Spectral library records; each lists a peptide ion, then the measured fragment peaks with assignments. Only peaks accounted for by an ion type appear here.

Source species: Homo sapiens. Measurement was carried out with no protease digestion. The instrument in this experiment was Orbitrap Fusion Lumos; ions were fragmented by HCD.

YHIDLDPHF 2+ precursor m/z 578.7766
{110.071, 23} [imm H]
{120.081, 15} [imm F]
{136.076, 19} [imm Y]
{166.086, 6} [y1+]
{201.123, 22} [internal-ID-CO]
{207.124, 12} [internal-PH-CO]
{223.155, 4} [internal-HI-CO]
{229.118, 11} [internal-ID]
{235.119, 64} [internal-PH]
{251.150, 5} [internal-HI]
{273.135, 19} [a2+]
{285.134, 3} [y2-H2O+]
{301.129, 100} [b2+]
{303.145, 33} [y2+]
{342.202, 2} [internal-IDL]
{366.177, 3} [internal-HID]
{382.187, 13} [y3-H2O+]
{400.198, 100} [y3+]
{414.214, 30} [b3+]
{496.237, 3} [b8++]
{497.242, 6} [y8++]
{515.225, 3} [y4+]
{529.242, 12} [b4+]
{614.333, 4} [a5+]
{628.309, 5} [y5+]
{642.325, 7} [b5+]
{729.354, 2} [a6+]
{739.339, 8} [b6-H2O+]
{743.335, 12} [y6+]
{757.352, 47} [b6+]
{854.401, 6} [b7+]
{856.420, 30} [y7+]
Match confidence: firm, 99%

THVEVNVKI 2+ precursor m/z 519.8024
{110.071, 15} [imm H]
{132.102, 5} [y1+]
{211.119, 11} [a2+]
{239.114, 100} [b2+]
{243.170, 5} [y2-NH3+]
{260.197, 39} [y2+]
{338.182, 38} [b3+]
{343.162, 10} [internal-EVN]
{359.266, 7} [y3+]
{442.231, 19} [internal-VEVN]
{445.740, 7} [b8-NH3++]
{460.271, 4} [y8-H2O++]
{467.225, 22} [b4+]
{469.277, 31} [y8++]
{473.309, 4} [y4+]
{510.797, 9} [precursor-H2O++]
{566.294, 27} [b5+]
{572.376, 9} [y5+]
{662.329, 7} [b6-H2O+]
{680.338, 71} [b6+]
{701.420, 22} [y6+]
{751.410, 15} [a7+]
{761.397, 8} [b7-H2O+]
{762.384, 9} [b7-NH3+]
{779.405, 75} [b7+]
{800.488, 84} [y7+]
Match confidence: firm, 99%

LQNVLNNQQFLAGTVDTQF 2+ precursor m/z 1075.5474
{120.081, 26} [imm F]
{166.086, 17} [y1+]
{212.103, 13} [internal-AGT-H2O]
{230.113, 80} [internal-AGT]
{242.150, 71} [b2+]
{276.134, 100} [y2-H2O+]
{277.118, 77} [y2-NH3+]
{294.144, 56} [y2+]
{316.150, 11} [internal-TVD]
{327.130, 38} [internal-DTQ-H2O]
{327.202, 15} [internal-NVL]
{342.177, 17} [internal-QNV]
{345.141, 13} [internal-DTQ]
{356.192, 73} [b3+]
{373.171, 14} [internal-GTVD]
{427.267, 26} [a4+]
{438.235, 17} [b4-NH3+]
{444.209, 28} [internal-VDTQ]
{455.261, 65} [b4+]
{492.210, 18} [y4-H2O+]
{510.223, 19} [y4+]
{568.348, 17} [b5+]
{796.432, 15} [b7+]
{838.398, 15} [y8+]
{907.461, 25} [b8-NH3+]
{924.494, 14} [b8+]
{951.480, 11} [y9+]
{1035.524, 15} [b9-NH3+]
{1052.547, 28} [b9+]
{1182.593, 40} [b10-NH3+]
{1199.613, 28} [b10+]
{1295.675, 14} [b11-NH3+]
Match confidence: firm, 99%

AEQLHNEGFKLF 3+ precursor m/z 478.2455
{110.071, 20} [imm H]
{120.081, 43} [imm F]
{166.086, 28} [y1+]
{173.092, 100} [a2+]
{201.087, 39} [b2+]
{261.160, 12} [y2-H2O+]
{269.161, 18} [y4-NH3++]
{279.171, 27} [y2+]
{329.145, 7} [b3+]
{379.210, 7} [internal-QLH]
{407.265, 12} [y3+]
{446.279, 8} [internal-GFKL]
{496.254, 19} [y8++]
{508.253, 6} [internal-EQLH]
{552.796, 10} [y9++]
{607.820, 13} [y10-H2O++]
{608.315, 22} [y10-NH3++]
{611.356, 9} [y5+]
{616.825, 7} [y10++]
{672.344, 8} [y11-H2O++]
{854.444, 12} [y7+]
{991.502, 14} [y8+]
Match confidence: firm, 99%

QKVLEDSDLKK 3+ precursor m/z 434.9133
{120.080, 5} [b2-H2O++]
{129.102, 100} [y1-H2O+]
{130.086, 10} [y1-NH3+]
{147.113, 23} [y1+]
{194.649, 8} [y3++]
{226.154, 4} [b4-H2O++]
{239.150, 5} [b2-H2O+]
{240.134, 18} [b2-NH3+]
{257.197, 6} [y2-H2O+]
{275.208, 28} [y2+]
{295.678, 15} [y5++]
{318.093, 6} [internal-DSD]
{339.202, 22} [b3-NH3+]
{348.189, 4} [b6-H2O++]
{353.192, 7} [y6++]
{356.229, 4} [b3+]
{388.292, 24} [y3+]
{408.708, 9} [y7-H2O++]
{428.910, 14} [precursor-H2O+++]
{429.240, 17} [precursor-NH3+++]
{452.286, 15} [b4-NH3+]
{474.257, 5} [y8++]
{503.319, 12} [y4+]
{514.790, 7} [y9-H2O++]
{523.789, 5} [y9++]
{590.351, 19} [y5+]
{687.364, 5} [y6-H2O+]
{705.378, 26} [y6+]
{816.406, 7} [y7-H2O+]
{834.421, 14} [y7+]
{897.434, 4} [b8-H2O+]
{898.421, 4} [b8-NH3+]
{947.505, 5} [y8+]
Match confidence: firm, 99%